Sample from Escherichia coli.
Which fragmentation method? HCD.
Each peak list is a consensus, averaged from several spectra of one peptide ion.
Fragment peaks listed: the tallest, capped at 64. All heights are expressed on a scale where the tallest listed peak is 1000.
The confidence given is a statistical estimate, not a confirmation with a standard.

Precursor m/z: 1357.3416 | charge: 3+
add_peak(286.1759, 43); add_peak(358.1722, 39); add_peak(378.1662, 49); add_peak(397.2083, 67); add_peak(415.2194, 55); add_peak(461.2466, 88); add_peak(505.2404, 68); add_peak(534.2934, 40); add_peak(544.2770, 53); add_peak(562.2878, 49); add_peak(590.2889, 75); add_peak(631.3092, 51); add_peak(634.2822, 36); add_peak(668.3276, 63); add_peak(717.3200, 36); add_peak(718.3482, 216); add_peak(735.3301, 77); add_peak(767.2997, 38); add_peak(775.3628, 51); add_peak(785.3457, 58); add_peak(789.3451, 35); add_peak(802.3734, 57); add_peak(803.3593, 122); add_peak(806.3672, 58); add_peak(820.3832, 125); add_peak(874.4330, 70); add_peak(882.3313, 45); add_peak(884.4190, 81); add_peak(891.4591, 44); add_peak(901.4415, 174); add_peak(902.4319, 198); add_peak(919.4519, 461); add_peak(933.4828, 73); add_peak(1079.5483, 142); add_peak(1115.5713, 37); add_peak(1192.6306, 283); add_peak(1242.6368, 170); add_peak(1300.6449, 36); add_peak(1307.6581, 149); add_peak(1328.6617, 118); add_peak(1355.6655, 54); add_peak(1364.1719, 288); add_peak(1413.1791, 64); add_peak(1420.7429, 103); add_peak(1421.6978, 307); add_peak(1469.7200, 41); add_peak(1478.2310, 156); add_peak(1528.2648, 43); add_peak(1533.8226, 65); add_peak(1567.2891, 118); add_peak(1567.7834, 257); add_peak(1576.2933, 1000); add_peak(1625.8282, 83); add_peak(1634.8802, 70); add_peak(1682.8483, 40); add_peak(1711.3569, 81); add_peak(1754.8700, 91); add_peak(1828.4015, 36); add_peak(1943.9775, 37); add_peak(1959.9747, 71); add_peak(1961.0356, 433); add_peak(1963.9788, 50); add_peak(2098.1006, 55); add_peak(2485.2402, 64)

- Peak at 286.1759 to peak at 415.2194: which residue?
  Subtraction gives 129.0435, which matches the residue mass of glutamate (E) (129.0426).

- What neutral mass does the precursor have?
  4069.003 Da, which is the difference m/z − 1.00728 multiplied by 3.

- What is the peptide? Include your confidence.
  LATEFSGNVPVLN[+0.9840]AGDGSNQHPTQTLLDLFTIQETQGR, probability 98%

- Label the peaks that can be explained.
  1576.2933 (y29++), 919.4519 (b9), 1961.0356 (y17), 1421.6978 (y26++), 1364.1719 (y25++), 1192.6306 (y10), 1567.7834 (y29-NH3++), 718.3482 (y6), 902.4319 (b9-NH3), 901.4415 (b9-H2O), 1242.6368 (y22++), 1478.2310 (y27++), 1307.6581 (y11), 1079.5483 (y9), 820.3832 (b8), 803.3593 (b8-NH3), 1567.2891 (y29-H2O++), 1328.6617 (y24++), 1420.7429 (y12), 1754.8700 (y33++), 461.2466 (y4), 1625.8282 (y30++), 1711.3569 (y32++), 590.2889 (y5), 1634.8802 (y14), 397.2083 (b4-H2O), 1533.8226 (y13), 1413.1791 (y26-NH3++), 802.3734 (b8-H2O), 415.2194 (b4), 2098.1006 (y18), 1355.6655 (y25-NH3++), 544.2770 (b5-H2O), 631.3092 (b6-H2O), 562.2878 (b5), 378.1662 (int(TEF)), 891.4591 (a9), 286.1759 (b3), 1469.7200 (y27-NH3++), 534.2934 (a5), 1682.8483 (y31++), 358.1722 (int(SGNV)), 1115.5713 (b11), 1828.4015 (y34++)

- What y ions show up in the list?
  y4, y5, y6, y9, y10, y11, y12, y13, y14, y17, y18, y22, y24, y25, y26, y27, y29, y30, y31, y32, y33 and y34.